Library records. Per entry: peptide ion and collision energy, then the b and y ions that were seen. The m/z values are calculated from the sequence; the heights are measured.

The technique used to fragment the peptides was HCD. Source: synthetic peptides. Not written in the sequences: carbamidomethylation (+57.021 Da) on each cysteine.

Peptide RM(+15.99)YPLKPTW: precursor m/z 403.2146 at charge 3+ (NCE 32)
205.097, 380 [y1]
304.144, 343 [b2]
306.145, 174 [y2]
403.223, 999 [b6++]
467.207, 457 [b3]
531.293, 123 [y4]
644.377, 74 [y5]
677.344, 218 [b5]
741.429, 180 [y6]

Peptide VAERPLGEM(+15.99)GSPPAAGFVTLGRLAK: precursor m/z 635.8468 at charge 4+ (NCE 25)
147.113, 47 [y1]
171.113, 110 [b2]
379.748, 15 [y7++]
426.732, 51 [b8++]
434.263, 18 [y13+++]
456.257, 42 [b4]
466.614, 266 [y14+++]
500.250, 146 [b9++]
528.761, 104 [b10++]
563.643, 70 [y17+++]
572.277, 190 [b11++]
650.890, 144 [y13++]
666.393, 49 [b6]
695.710, 28 [y21+++]
699.417, 999 [y14++]
723.415, 29 [b7]
747.744, 54 [y22+++]
771.444, 230 [y16++]
790.758, 332 [y23+++]
814.437, 273 [y24+++]
844.961, 45 [y17++]
852.457, 108 [b8]
1027.522, 38 [b21++]
1143.546, 51 [b11]

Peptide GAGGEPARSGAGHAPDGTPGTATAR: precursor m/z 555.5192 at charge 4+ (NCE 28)
129.066, 162 [b2]
186.087, 37 [b3]
337.185, 647 [y7++]
347.204, 54 [y3]
372.151, 60 [b5]
418.241, 77 [y4]
519.289, 57 [y5]
522.259, 57 [y11++]
576.310, 199 [y6]
588.779, 85 [b14++]
616.642, 187 [y20+++]
659.656, 60 [y21+++]
673.363, 310 [y7]
678.663, 161 [y22+++]
697.670, 999 [y23+++]
723.329, 108 [b17++]
773.853, 308 [b18++]
1043.512, 135 [y11]

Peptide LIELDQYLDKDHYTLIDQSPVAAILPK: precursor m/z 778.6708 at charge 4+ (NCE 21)
147.113, 5 [y1]
227.175, 56 [b2]
244.166, 64 [y2]
306.708, 4 [y6++]
356.218, 13 [b3]
357.250, 29 [y3]
404.768, 999 [y8++]
448.284, 130 [y9++]
469.302, 5 [b4]
470.334, 23 [y4]
512.313, 22 [y10++]
541.371, 58 [y5]
569.827, 8 [y11++]
584.329, 8 [b5]
612.408, 130 [y6]
658.679, 6 [b16+++]
670.374, 3 [y18+++]
673.846, 2 [b11++]
697.021, 119 [b17+++]
711.476, 62 [y7]
739.707, 126 [b18+++]
742.375, 4 [b12++]
768.718, 282 [b19+++]
801.069, 8 [b20+++]
808.529, 565 [y8]
823.907, 5 [b13++]
834.092, 16 [b21+++]
857.771, 15 [b22+++]
874.430, 14 [b14++]
875.451, 16 [b7]
881.450, 19 [b23+++]
881.794, 21 [y23+++]
895.561, 83 [y9]
919.144, 3 [b24+++]
919.488, 10 [y24+++]
930.973, 49 [b15++]
956.839, 13 [b25+++]
962.503, 14 [y25+++]
987.515, 150 [b16++]
988.535, 97 [b8]
1023.620, 6 [y10]
1045.028, 118 [b17++]
1103.562, 8 [b9]
1109.057, 132 [b18++]
1152.573, 268 [b19++]
1321.671, 9 [b23++]
1322.187, 10 [y23++]
1378.213, 3 [b24++]